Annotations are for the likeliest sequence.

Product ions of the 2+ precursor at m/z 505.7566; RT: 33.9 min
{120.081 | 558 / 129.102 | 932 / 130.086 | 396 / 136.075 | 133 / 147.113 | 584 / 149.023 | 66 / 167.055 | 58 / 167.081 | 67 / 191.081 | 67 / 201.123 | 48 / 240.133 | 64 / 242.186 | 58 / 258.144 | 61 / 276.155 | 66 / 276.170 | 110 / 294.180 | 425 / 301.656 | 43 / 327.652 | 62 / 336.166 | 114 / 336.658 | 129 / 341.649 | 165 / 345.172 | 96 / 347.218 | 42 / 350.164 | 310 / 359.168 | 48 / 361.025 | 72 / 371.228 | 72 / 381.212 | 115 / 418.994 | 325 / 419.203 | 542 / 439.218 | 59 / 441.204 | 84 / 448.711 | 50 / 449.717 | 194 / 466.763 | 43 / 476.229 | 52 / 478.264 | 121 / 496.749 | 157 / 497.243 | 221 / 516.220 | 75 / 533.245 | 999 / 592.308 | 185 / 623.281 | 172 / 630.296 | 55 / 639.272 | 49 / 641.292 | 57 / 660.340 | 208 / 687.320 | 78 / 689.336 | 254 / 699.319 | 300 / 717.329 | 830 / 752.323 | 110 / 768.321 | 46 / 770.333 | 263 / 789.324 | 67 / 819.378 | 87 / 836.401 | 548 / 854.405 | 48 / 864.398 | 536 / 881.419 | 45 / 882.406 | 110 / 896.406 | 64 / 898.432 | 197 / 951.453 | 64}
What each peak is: 147.113 -> y1 +K | 294.180 -> y2 +F | 381.212 -> y3 +S | 478.264 -> y4 +P | 592.308 -> y5 +N | 854.405 -> y7 +FD | 419.203 -> b3 +RFD | 533.245 -> b4 +N | 630.296 -> b5 +P | 717.329 -> b6 +S | 359.168 -> b6 2+ | 864.398 -> b7 +F | 129.102 -> y1-H2O | 130.086 -> y1-NH3 | 276.170 -> y2-H2O | 516.220 -> b4-NH3 | 699.319 -> b6-H2O | 350.164 -> b6-H2O 2+ | 689.336 -> a6 | 836.401 -> a7 | 496.749 -> precursor-H2O 2+ | 497.243 -> precursor-NH3 2+ | 120.081 -> Imm-F
Possible identities:
  RFDNPSFK	high
PTMs: none | Elemental formula: C46H67N13O13 | Theoretical neutral mass: 1009.4981 Da | Error: +0.5 ppm | Share of listed intensity explained: 68% | Backbone bonds with an ion: 6 of 7 | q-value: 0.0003 | Organism: Candida albicans | Precursor neutral mass: 1009.499 Da

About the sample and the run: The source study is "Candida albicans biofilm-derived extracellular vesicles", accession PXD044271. Source species: Candida albicans. Experimental condition: strain: SC5314; material: biofilm-derived extracellular vesicles; medium: RPMI 1640 with HEPES; time: 48 h biofilm growth. Enzyme: trypsin. Instrument = Q Exactive HF.